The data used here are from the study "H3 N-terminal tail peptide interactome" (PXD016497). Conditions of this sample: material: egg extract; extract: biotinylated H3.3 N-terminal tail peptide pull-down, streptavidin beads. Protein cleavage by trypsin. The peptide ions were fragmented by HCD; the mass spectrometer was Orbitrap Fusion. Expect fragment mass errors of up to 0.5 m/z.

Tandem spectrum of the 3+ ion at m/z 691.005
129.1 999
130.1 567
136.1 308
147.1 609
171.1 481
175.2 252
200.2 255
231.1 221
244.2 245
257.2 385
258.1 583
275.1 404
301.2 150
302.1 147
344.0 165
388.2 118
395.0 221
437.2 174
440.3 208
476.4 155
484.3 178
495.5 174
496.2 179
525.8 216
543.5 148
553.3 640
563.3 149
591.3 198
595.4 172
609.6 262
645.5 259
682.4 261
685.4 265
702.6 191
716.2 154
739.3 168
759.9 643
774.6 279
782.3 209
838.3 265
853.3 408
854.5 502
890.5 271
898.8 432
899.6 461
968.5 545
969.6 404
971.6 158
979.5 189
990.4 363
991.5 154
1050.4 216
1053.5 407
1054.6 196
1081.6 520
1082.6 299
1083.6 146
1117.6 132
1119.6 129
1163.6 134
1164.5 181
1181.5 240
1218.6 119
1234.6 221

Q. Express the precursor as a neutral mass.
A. 2069.993 Da, the result of (m/z minus 1.00728) times 3.

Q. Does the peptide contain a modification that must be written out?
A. None to report.

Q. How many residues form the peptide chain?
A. A total of 17 residues.

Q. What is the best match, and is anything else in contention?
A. {"RSPVIWDNIHANDYDQK": "secure, 99%"}

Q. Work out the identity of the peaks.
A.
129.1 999 a1 or y1-18
130.1 567 ?
136.1 308 immonium Y
147.1 609 y1
171.1 481 b3^2
175.2 252 ?
200.2 255 ?
231.1 221 ?
244.2 245 b2
257.2 385 y2-18
258.1 583 y2-17
275.1 404 y2
301.2 150 ?
302.1 147 ?
344.0 165 ?
388.2 118 ?
395.0 221 ?
437.2 174 ?
440.3 208 b4
476.4 155 ?
484.3 178 ?
495.5 174 ?
496.2 179 ?
525.8 216 ?
543.5 148 ?
553.3 640 y4
563.3 149 ?
591.3 198 ?
595.4 172 ?
609.6 262 y10^2 or b10^2
645.5 259 b11^2
682.4 261 ?
685.4 265 ?
702.6 191 b12^2
716.2 154 ?
739.3 168 b6
759.9 643 y12^2 or b13^2
774.6 279 ?
782.3 209 y6
838.3 265 ?
853.3 408 y7
854.5 502 b7
890.5 271 ?
898.8 432 b15^2
899.6 461 ?
968.5 545 b8
969.6 404 b8 isotope
971.6 158 ?
979.5 189 ?
990.4 363 y8
991.5 154 y8 isotope
1050.4 216 ?
1053.5 407 ?
1054.6 196 ?
1081.6 520 b9
1082.6 299 b9 isotope
1083.6 146 ?
1117.6 132 ?
1119.6 129 ?
1163.6 134 ?
1164.5 181 ?
1181.5 240 ?
1218.6 119 b10
1234.6 221 ?

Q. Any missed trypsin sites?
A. Yes, 1; the enzyme did not cut after R1.

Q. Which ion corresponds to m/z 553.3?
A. mz=553.3; ion=y4; description=the last 4 residues (YDQK), charge 1+

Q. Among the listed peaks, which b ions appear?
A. b2, b3, b4, b6, b7, b8, b9, b10, b11, b12 and b15.

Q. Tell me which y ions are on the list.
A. y1, y2, y4, y6, y7 and y8.